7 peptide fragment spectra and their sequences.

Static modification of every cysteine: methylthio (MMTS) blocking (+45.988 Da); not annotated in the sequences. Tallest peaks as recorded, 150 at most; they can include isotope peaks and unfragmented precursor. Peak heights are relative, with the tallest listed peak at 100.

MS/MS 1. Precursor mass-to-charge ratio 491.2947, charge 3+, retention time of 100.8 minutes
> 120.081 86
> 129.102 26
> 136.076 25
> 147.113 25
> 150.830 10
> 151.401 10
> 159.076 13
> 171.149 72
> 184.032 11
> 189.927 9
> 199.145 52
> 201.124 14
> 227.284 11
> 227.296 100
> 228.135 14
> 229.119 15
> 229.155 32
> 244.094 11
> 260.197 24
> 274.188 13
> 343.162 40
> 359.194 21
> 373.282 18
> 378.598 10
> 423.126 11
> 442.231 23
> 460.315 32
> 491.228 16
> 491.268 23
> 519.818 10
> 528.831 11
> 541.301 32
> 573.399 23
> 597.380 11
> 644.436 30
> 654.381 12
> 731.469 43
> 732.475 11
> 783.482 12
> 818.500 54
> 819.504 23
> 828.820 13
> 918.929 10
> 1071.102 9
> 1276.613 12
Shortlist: {"VVVENISSALSILK": 0.99}
Molecular formula: C66H118N16O21 | Calculated mass: 1470.8657 Da | Precursor mass error: -2.4 ppm | Bond coverage: 10 of 13
Marked peaks: 129.102 (y1-H2O), 147.113 (y1), 159.076 (int(SA)), 171.149 (a2), 199.145 (b2), 201.124 (int(IS)), 228.135 (int(NI)), 229.119 (int(VE)), 244.094 (int(EN)), 260.197 (y2), 343.162 (int(VEN)), 359.194 (int(ISSA)), 373.282 (y3), 442.231 (int(VVEN)), 460.315 (y4), 541.301 (b5), 573.399 (y5), 644.436 (y6), 654.381 (b6), 731.469 (y7), 732.475 (y7 M+1), 818.500 (y8), 819.504 (y8 M+1)

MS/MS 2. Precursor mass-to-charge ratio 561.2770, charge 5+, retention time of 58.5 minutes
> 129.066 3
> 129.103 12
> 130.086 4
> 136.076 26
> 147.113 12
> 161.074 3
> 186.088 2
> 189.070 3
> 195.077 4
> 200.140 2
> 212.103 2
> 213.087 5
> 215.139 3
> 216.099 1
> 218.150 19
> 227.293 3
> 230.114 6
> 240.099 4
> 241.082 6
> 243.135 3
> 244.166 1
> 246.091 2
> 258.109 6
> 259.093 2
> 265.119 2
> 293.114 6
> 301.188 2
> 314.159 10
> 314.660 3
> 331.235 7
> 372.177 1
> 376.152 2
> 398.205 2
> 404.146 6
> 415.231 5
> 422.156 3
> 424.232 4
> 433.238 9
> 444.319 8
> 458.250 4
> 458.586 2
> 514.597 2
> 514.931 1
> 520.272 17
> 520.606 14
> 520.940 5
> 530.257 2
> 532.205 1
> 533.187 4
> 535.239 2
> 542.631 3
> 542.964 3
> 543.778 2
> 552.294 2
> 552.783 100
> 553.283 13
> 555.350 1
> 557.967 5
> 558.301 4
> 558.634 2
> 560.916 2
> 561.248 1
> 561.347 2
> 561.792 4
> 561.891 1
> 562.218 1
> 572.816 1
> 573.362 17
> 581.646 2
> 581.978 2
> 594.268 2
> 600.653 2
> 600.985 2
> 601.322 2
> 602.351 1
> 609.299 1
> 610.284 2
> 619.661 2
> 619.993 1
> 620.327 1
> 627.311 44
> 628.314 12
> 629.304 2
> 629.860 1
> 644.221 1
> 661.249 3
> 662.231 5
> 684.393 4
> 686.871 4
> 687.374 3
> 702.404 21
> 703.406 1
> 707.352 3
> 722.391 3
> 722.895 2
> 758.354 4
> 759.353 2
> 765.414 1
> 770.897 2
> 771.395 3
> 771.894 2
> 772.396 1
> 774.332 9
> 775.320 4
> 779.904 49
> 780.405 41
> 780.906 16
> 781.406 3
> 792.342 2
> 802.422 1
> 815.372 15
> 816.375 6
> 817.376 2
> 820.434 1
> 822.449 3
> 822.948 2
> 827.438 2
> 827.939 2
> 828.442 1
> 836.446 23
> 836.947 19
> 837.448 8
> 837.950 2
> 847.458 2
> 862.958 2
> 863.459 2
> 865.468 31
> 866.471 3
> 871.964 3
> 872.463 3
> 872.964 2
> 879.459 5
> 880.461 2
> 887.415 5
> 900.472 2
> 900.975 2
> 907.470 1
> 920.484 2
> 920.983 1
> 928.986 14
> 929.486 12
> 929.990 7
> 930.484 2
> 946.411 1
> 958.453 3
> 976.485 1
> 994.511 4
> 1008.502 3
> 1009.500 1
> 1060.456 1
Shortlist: {"KIERPAPHSQLDADLAGGMGMPDNGPK": 0.99}
Molecular formula: C118H192N36O39S2 | Calculated mass: 2801.3589 Da | Precursor mass error: -3.7 ppm | Bond coverage: 16 of 26
Marked peaks: 129.103 (y1-H2O), 130.086 (y1-NH3), 147.113 (y1), 186.088 (int(AGG)), 244.166 (y2), 246.091 (int(GGM)), 301.188 (y3), 314.159 (y6^2+), 314.660 (y6^2+ M+1), 398.205 (y4-NH3), 415.231 (y4), 458.250 (b12^3+), 458.586 (b12^3+ M+1), 520.272 (b14^3+), 520.606 (b14^3+ M+1), 520.940 (b14^3+ M+2), 530.257 (y5), 557.967 (b15^3+), 558.301 (b15^3+ M+1), 558.634 (b15^3+ M+2), 572.816 (b10^2+), 581.646 (b16^3+), 581.978 (b16^3+ M+1), 600.653 (b17^3+), 600.985 (b17^3+ M+1), 601.322 (b17^3+ M+2), 609.299 (y6-H2O), 610.284 (y6-NH3), 619.661 (b18^3+), 619.993 (b18^3+ M+1), 620.327 (b18^3+ M+2), 627.311 (y6), 628.314 (y6 M+1), 686.871 (b12^2+), 687.374 (b12^2+ M+1), 722.391 (b13^2+), 722.895 (b13^2+ M+1), 758.354 (y7), 759.353 (y7 M+1), 770.897 (b14-H2O^2+), 771.395 (b14-NH3^2+), 771.894 (b14-NH3^2+ M+1), 772.396 (b14-NH3^2+ M+2), 779.904 (b14^2+), 780.405 (b14^2+ M+1), 780.906 (b14^2+ M+2), 781.406 (b14^2+ M+3), 815.372 (y8), 816.375 (y8 M+1), 817.376 (y8 M+2), 827.438 (b15-H2O^2+), 827.939 (b15-NH3^2+), 828.442 (b15-NH3^2+ M+1), 836.446 (b15^2+), 836.947 (b15^2+ M+1), 837.448 (b15^2+ M+2), 837.950 (b15^2+ M+3), 862.958 (b16-H2O^2+), 863.459 (b16-NH3^2+), 871.964 (b16^2+), 872.463 (b16^2+ M+1), 872.964 (b16^2+ M+2), 900.472 (b17^2+), 900.975 (b17^2+ M+1), 928.986 (b18^2+), 929.486 (b18^2+ M+1), 929.990 (b18^2+ M+2), 930.484 (b18^2+ M+3), 946.411 (y9), 994.511 (b19^2+), 1060.456 (y11)

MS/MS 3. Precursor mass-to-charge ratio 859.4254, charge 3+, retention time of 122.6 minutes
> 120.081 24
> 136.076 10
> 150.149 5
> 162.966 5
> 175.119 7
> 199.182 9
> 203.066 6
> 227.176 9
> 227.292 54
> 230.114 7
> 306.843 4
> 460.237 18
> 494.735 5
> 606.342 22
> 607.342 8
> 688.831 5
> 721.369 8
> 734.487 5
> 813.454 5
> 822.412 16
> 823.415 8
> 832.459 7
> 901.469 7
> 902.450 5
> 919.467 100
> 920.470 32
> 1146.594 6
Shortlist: {"LLTQVEFYFSDSNLPTDGFLNR": 0.90}
Molecular formula: C118H174N28O37 | Calculated mass: 2575.2595 Da | Precursor mass error: -2.0 ppm | Bond coverage: 7 of 21
Marked peaks: 120.081 (immonium F), 136.076 (immonium Y), 175.119 (y1), 199.182 (a2), 203.066 (int(SD)), 227.176 (b2), 230.114 (int(TQ)), 460.237 (y8^2+), 606.342 (y5), 607.342 (y5 M+1), 721.369 (y6), 813.454 (b7-H2O), 822.412 (y7), 823.415 (y7 M+1), 919.467 (y8), 920.470 (y8 M+1), 1146.594 (y10)

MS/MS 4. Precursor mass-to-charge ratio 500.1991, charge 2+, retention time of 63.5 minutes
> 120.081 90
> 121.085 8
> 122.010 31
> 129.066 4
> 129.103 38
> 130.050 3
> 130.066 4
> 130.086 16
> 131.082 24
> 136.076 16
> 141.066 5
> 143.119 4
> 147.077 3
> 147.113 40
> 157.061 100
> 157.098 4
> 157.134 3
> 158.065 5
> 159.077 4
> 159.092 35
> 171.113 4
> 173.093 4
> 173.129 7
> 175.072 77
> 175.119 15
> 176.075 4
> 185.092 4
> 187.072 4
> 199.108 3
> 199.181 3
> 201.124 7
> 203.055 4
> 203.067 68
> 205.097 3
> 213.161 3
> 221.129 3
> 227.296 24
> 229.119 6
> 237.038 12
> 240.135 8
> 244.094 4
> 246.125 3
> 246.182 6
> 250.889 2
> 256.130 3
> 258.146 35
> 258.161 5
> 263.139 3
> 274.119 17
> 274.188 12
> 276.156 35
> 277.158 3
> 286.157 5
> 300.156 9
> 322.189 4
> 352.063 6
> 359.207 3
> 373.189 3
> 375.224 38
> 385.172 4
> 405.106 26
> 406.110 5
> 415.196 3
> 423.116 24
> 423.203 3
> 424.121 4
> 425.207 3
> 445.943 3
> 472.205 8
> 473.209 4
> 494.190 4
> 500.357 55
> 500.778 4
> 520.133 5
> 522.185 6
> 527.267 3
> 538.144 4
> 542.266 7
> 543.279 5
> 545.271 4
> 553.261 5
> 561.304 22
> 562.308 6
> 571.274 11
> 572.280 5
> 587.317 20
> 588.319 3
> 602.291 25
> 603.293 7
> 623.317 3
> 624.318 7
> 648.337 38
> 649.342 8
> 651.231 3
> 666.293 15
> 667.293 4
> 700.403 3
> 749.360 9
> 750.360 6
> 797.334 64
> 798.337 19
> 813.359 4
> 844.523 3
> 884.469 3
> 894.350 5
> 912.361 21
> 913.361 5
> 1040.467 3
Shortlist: {"SDCSWVEK": 0.99}
Molecular formula: C41H62N10O15S2 | Calculated mass: 998.3838 Da | Precursor mass error: -0.1 ppm | Bond coverage: 7 of 7
Marked peaks: 129.103 (y1-H2O), 130.086 (y1-NH3), 147.113 (y1), 159.092 (immonium W), 175.072 (a2), 176.075 (a2 M+1), 203.067 (b2), 258.146 (y2-H2O), 276.156 (y2), 277.158 (y2 M+1), 352.063 (b3), 373.189 (int(SWV)), 375.224 (y3), 405.106 (int(CSW-H2O)), 406.110 (int(CSW-H2O) M+1), 415.196 (int(WVE)), 423.116 (int(CSW)), 424.121 (int(CSW) M+1), 522.185 (int(CSWV)), 538.144 (int(DCSW)), 561.304 (y4), 562.308 (y4 M+1), 648.337 (y5), 649.342 (y5 M+1), 797.334 (y6), 798.337 (y6 M+1), 894.350 (y7-H2O), 912.361 (y7), 913.361 (y7 M+1)

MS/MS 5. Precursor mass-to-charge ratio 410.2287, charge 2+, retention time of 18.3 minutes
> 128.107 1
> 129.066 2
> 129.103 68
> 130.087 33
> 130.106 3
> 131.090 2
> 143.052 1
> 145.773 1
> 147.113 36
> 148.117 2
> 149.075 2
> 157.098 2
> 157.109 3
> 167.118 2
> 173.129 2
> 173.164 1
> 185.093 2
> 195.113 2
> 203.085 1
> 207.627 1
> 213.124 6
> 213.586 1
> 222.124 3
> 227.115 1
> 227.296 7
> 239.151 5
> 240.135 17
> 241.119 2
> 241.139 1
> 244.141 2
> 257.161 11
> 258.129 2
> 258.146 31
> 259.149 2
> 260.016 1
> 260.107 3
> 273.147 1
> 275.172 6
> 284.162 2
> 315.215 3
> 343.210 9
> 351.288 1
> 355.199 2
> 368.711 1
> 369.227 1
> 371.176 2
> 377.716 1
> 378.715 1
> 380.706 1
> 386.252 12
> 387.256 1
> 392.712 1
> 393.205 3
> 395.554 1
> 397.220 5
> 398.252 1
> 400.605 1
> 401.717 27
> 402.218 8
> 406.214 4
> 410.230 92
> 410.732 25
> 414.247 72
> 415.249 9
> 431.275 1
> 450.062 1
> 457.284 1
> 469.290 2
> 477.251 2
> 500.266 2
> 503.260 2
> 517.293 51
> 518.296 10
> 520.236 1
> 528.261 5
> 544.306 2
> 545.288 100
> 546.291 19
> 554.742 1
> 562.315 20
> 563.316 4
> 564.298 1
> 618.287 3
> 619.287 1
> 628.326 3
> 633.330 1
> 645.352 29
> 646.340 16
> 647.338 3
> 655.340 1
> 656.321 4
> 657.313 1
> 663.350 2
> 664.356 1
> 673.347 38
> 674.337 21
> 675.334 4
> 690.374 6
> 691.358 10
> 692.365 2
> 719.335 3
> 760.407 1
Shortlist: {"RSVAMQK": 0.99}
Molecular formula: C33H62N12O10S | Calculated mass: 818.4433 Da | Precursor mass error: -0.5 ppm | Bond coverage: 6 of 6
Marked peaks: 129.103 (y1-H2O), 130.087 (y1-NH3), 130.106 (y1-H2O M+1), 131.090 (y1-NH3 M+1), 147.113 (y1), 148.117 (y1 M+1), 203.085 (int(AM)), 207.627 (b4^2+), 227.115 (b2-NH3), 244.141 (b2), 257.161 (y2-H2O), 258.146 (y2-NH3), 259.149 (y2-NH3 M+1), 260.107 (int(MQ)), 273.147 (b5^2+), 275.172 (y2), 315.215 (a3), 343.210 (b3), 386.252 (a4), 387.256 (a4 M+1), 397.220 (b4-NH3), 401.717 (parent-NH3^2+), 402.218 (parent-NH3^2+ M+1), 406.214 (y3), 410.230 (parent^2+), 410.732 (parent^2+ M+1), 414.247 (b4), 415.249 (b4 M+1), 477.251 (y4), 517.293 (a5), 518.296 (a5 M+1), 528.261 (b5-NH3), 545.288 (b5), 546.291 (b5 M+1), 645.352 (a6), 655.340 (b6-H2O), 656.321 (b6-NH3), 663.350 (y6), 664.356 (y6 M+1), 673.347 (b6)

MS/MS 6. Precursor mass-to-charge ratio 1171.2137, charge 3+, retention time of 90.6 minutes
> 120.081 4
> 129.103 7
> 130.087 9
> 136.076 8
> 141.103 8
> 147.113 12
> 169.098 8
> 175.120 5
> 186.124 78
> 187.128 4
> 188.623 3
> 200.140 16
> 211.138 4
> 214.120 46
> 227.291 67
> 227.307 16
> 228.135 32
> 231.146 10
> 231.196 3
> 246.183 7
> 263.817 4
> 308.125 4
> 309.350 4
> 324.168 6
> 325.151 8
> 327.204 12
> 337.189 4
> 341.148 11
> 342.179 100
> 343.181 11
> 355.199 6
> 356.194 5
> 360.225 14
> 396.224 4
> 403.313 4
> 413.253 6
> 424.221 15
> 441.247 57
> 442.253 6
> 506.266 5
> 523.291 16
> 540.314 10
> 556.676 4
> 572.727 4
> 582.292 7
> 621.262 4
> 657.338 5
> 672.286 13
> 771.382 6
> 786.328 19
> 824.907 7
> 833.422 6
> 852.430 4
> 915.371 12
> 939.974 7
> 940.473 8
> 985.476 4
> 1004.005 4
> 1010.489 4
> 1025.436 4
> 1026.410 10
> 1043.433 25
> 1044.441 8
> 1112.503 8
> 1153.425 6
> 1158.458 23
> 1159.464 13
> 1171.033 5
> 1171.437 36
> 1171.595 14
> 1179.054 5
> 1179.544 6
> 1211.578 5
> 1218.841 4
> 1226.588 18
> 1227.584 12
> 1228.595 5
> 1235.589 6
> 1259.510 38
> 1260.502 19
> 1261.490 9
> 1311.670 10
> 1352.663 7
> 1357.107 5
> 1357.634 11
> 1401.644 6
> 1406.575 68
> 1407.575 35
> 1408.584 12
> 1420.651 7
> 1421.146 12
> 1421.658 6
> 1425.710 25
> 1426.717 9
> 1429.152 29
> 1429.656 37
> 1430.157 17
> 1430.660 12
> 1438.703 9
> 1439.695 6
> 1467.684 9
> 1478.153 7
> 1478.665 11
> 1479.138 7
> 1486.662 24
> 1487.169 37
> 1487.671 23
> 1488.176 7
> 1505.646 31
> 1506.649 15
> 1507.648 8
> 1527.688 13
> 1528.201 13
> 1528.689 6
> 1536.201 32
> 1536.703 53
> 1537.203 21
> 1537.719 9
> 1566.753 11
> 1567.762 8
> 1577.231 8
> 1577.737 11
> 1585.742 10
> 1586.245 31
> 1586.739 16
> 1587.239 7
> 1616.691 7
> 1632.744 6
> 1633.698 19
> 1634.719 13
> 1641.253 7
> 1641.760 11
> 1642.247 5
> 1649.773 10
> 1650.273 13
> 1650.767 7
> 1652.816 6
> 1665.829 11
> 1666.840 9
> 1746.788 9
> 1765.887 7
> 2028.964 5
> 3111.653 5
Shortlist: {"NVQVVDGSNELRNPENLQVFTDQENCYNVK": 0.99}
Molecular formula: C147H231N43O53S2 | Calculated mass: 3510.6144 Da | Precursor mass error: +1.4 ppm | Bond coverage: 22 of 29
Marked peaks: 120.081 (immonium F), 129.103 (y1-H2O), 130.087 (y1-NH3), 136.076 (immonium Y), 147.113 (y1), 186.124 (a2), 187.128 (a2 M+1), 200.140 (int(VQ-CO)), 214.120 (b2), 228.135 (int(VQ)), 246.183 (y2), 324.168 (b3-H2O), 325.151 (b3-NH3), 327.204 (int(VQV)), 341.148 (int(NPE)), 342.179 (b3), 343.181 (b3 M+1), 356.194 (int(NLQ)), 360.225 (y3), 413.253 (a4), 424.221 (b4-NH3), 441.247 (b4), 442.253 (b4 M+1), 506.266 (y4-NH3), 523.291 (y4), 540.314 (b5), 582.292 (int(PENLQ)), 672.286 (y5), 786.328 (y6), 915.371 (y7), 939.974 (b17^2+), 940.473 (b17^2+ M+1), 1004.005 (b18^2+), 1026.410 (y8-NH3), 1043.433 (y8), 1044.441 (y8 M+1), 1158.458 (y9), 1159.464 (y9 M+1), 1226.588 (b22-NH3^2+), 1235.589 (y20^2+), 1259.510 (y10), 1311.670 (b12), 1406.575 (y11), 1407.575 (y11 M+1), 1408.584 (y11 M+2), 1420.651 (y24-NH3^2+), 1421.146 (y24-NH3^2+ M+1), 1421.658 (y24-NH3^2+ M+2), 1425.710 (b13), 1426.717 (b13 M+1), 1429.152 (y24^2+), 1429.656 (y24^2+ M+1), 1430.157 (y24^2+ M+2), 1430.660 (y24^2+ M+3), 1478.153 (y25-NH3^2+), 1478.665 (y25-NH3^2+ M+1), 1486.662 (y25^2+), 1487.169 (y25^2+ M+1), 1487.671 (y25^2+ M+2), 1488.176 (y25^2+ M+3), 1505.646 (y12), 1506.649 (y12 M+1), 1507.648 (y12 M+2), 1527.688 (y26-NH3^2+), 1528.201 (y26-NH3^2+ M+1), 1536.201 (y26^2+), 1536.703 (y26^2+ M+1), 1537.203 (y26^2+ M+2), 1577.231 (y27-NH3^2+), 1577.737 (y27-NH3^2+ M+1), 1585.742 (y27^2+), 1586.245 (y27^2+ M+1), 1586.739 (y27^2+ M+2), 1587.239 (y27^2+ M+3), 1616.691 (y13-NH3), 1633.698 (y13), 1641.253 (y28-NH3^2+), 1641.760 (y28-NH3^2+ M+1), 1649.773 (y28^2+), 1650.273 (y28^2+ M+1), 1650.767 (y28^2+ M+2), 1746.788 (y14)

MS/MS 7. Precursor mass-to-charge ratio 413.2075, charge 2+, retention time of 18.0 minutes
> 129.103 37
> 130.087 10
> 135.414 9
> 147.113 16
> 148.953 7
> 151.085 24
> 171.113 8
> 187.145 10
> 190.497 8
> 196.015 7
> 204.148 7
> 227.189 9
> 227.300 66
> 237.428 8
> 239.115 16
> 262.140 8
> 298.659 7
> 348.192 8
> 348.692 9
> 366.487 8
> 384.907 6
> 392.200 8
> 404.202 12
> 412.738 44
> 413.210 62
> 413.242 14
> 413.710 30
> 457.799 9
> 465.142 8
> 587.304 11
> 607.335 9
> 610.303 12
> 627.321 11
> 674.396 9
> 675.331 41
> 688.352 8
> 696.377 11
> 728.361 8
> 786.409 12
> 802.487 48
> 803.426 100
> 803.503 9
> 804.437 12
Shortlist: {"HTPEVDK": 0.90}
Molecular formula: C35H56N10O13 | Calculated mass: 824.4028 Da | Precursor mass error: -2.9 ppm | Bond coverage: 4 of 6
Marked peaks: 129.103 (y1-H2O), 130.087 (y1-NH3), 147.113 (y1), 239.115 (b2), 262.140 (y2), 404.202 (parent-H2O^2+), 413.210 (parent^2+), 413.710 (parent^2+ M+1), 587.304 (y5), 688.352 (y6)

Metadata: This one is from Arabidopsis thaliana. The study tests whether the nine ATG8 isoforms of Arabidopsis thaliana have specialised functions, using a nonuple atg8 mutant complemented with single isoforms. Proximity labelling proteomics (TurboID fused to ATG8A or ATG8H, with TurboID alone as control) in seedlings under nitrogen starvation or control medium identifies isoform-specific interactors. Sample details: strain: Col-0; material: seedlings, 7-day-old; extract: streptavidin pull-down of biotinylated proteins, on-bead trypsin digest. The proteins had been digested by trypsin. Peptides were fragmented with HCD and the spectra were recorded on Orbitrap Exploris 480.